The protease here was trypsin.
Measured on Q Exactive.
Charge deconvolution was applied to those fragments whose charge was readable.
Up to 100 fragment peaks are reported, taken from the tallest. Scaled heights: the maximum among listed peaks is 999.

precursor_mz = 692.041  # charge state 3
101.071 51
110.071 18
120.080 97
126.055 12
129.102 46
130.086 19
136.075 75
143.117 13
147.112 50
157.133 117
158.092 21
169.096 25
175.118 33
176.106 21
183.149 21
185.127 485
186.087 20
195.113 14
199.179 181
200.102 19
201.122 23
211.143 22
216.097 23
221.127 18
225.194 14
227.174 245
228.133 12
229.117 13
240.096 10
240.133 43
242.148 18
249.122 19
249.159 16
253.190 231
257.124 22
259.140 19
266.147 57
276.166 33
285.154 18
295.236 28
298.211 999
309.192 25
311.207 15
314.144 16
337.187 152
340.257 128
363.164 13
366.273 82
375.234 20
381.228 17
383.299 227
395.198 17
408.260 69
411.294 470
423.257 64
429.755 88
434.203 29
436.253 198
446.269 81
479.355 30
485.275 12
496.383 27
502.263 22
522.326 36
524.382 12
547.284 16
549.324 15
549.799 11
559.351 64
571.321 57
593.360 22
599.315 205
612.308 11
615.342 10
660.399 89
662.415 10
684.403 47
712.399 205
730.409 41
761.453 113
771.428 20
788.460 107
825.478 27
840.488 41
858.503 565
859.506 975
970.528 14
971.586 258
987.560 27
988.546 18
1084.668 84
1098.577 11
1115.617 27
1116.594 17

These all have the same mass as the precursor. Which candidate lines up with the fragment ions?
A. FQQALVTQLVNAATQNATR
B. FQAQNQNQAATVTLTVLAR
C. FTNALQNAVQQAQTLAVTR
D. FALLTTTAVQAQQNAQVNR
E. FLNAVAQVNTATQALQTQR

C.

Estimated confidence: secure, 99%
Peaks accounted for: 101.071 = imm Q, 120.080 = imm F, 158.092 = y1-NH3, 175.118 = y1, 221.127 = a2, 249.122 = b2, 259.140 = y2-NH3, 276.166 = y2, 285.154 = int(NAV), 314.144 = int(QNA), 363.164 = b3, 375.234 = y3, 434.203 = b4, 446.269 = y4, 485.275 = y9-H2O²⁺, 547.284 = b5, 549.799 = y10-NH3²⁺, 559.351 = y5, 571.321 = y16³⁺, 660.399 = y6, 771.428 = y7-NH3, 788.460 = y7, 859.506 = y8, 970.528 = y9-NH3, 987.560 = y9, 1098.577 = y10-NH3, 1115.617 = y10